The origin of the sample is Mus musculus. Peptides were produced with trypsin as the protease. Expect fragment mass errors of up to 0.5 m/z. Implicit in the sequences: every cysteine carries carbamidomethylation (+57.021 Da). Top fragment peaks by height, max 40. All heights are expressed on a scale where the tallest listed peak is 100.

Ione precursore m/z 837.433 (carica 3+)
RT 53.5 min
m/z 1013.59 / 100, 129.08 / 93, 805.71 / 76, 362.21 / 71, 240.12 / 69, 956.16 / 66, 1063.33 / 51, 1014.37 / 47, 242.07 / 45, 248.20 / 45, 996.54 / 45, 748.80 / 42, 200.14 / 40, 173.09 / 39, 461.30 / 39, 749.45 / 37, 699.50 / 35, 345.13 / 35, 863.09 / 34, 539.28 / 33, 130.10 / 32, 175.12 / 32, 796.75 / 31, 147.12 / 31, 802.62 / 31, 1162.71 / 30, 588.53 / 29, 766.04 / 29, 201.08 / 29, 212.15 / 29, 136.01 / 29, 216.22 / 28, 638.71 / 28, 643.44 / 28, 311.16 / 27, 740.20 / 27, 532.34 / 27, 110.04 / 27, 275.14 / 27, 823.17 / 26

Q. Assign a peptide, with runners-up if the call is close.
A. GSIQVDGEDLVTGRSPGPNVAVNTK (prob. 0.99)

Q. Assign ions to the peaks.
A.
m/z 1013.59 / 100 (y_20++), 129.08 / 93 (y_1-H2O), 805.71 / 76 (y_16++), 362.21 / 71 (y_3), 240.12 / 69 (b_3-H2O), 956.16 / 66 (y_19++), 1063.33 / 51 (y_21++), 1014.37 / 47 (unknown), 242.07 / 45 (unknown), 248.20 / 45 (y_2), 996.54 / 45 (y_10), 748.80 / 42 (y_15++ or b_15-H2O++), 200.14 / 40 (unknown), 173.09 / 39 (unknown), 461.30 / 39 (y_4), 749.45 / 37 (unknown), 699.50 / 35 (y_14++), 345.13 / 35 (unknown), 863.09 / 34 (y_17++), 539.28 / 33 (unknown), 130.10 / 32 (unknown), 175.12 / 32 (unknown), 796.75 / 31 (unknown), 147.12 / 31 (y_1), 802.62 / 31 (unknown), 1162.71 / 30 (unknown), 588.53 / 29 (unknown), 766.04 / 29 (unknown), 201.08 / 29 (unknown), 212.15 / 29 (unknown), 136.01 / 29 (unknown), 216.22 / 28 (unknown), 638.71 / 28 (unknown), 643.44 / 28 (unknown), 311.16 / 27 (unknown), 740.20 / 27 (y_15-H2O++), 532.34 / 27 (y_5), 110.04 / 27 (unknown), 275.14 / 27 (unknown), 823.17 / 26 (unknown)

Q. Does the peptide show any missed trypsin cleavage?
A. After R14; 1 in total.

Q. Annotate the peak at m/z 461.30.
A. Peak at m/z 461.30, assigned y_4: the last 4 residues (VNTK), charge 1+.

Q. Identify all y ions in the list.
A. y1, y2, y3, y4, y5, y10, y14, y16, y17, y19, y20 and y21.

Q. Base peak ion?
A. At m/z 1013.59 the ion is y_20++, which denotes the last 20 residues (DGEDLVTGRSPGPNVAVNTK), charge 2+.